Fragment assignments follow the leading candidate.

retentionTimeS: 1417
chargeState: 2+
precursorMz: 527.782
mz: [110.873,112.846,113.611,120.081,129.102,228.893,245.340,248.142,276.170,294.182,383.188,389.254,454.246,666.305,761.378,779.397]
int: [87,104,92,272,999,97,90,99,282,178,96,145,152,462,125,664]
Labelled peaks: 120.081 imm(F); 129.102 y(1)-18; 276.170 b(2); 294.182 y(2); 389.254 b(3); 454.246 y(8)^2+; 666.305 y(6); 761.378 b(7); 779.397 y(7)
Ranking:
1. FKIGAEDFK 99%
PTMs: none
Calculated mass: 1053.5495 Da
Source protein: Phosphomannomutase/phosphoglucomutase (CPZ25_015440, A0A4P9CDA5)
Protein's organism: Eubacterium maltosivorans

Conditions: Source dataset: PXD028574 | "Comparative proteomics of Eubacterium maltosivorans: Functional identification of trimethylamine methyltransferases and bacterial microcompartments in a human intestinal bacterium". Sampled organism(s): Eubacterium maltosivorans. Digested with trypsin. These are HCD spectra acquired on Orbitrap Exploris 480.